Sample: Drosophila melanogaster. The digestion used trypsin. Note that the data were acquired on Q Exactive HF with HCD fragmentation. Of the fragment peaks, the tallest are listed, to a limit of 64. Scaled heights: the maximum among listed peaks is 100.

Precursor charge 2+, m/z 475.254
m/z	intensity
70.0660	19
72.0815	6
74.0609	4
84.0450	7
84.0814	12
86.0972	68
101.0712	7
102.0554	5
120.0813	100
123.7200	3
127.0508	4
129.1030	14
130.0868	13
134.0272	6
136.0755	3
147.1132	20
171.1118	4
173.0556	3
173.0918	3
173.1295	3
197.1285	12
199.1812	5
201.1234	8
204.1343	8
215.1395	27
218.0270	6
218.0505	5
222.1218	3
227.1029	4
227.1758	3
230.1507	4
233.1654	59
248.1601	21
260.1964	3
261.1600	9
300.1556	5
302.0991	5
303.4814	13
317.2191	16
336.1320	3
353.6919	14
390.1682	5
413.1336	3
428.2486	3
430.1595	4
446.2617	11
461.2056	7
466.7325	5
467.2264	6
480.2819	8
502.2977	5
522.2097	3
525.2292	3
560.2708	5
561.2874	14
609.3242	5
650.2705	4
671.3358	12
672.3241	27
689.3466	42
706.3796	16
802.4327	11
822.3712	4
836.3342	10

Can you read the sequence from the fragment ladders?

Precursor at m/z 475.254 and 2+, hence neutral mass 948.493 Da.

y series, C-terminal end first, starting from the mass of water plus a proton (19.018):
y1 147.1132: +128.0954 = K
y2 260.1964: +113.0832 = L/I
y3 317.2191: +57.0227 = G
y4 446.2617: +129.0426 = E
y5 561.2874: +115.0257 = D
y6 689.3466: +128.0592 = Q
y7 802.4327: +113.0861 = L/I
What is left from the last y ion to MH+: 147.07 = F

The spectrum matches FLQDEGIK, whose calculated mass is 948.492 Da. Note that the steps do not separate L from I.

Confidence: confident
Assigned peaks: imm F = 120.0813, imm L/I = 86.0972, a2 = 233.1654, y6 = 689.3466, y6-NH3 = 672.3241, y1 = 147.1132, y3 = 317.2191, y1-H2O = 129.1030, y5 = 561.2874, y1-NH3 = 130.0868, y6-H2O = 671.3358, imm K-NH3 = 84.0814, y7 = 802.4327, y4 = 446.2617, b2 = 261.1600, imm Q = 101.0712, imm E-H2O = 84.0450, int(EGI) = 300.1556, imm E = 102.0554, int(DEG) = 302.0991, int(QDEG) = 430.1595, int(GI) = 171.1118, y2 = 260.1964, y4-H2O = 428.2486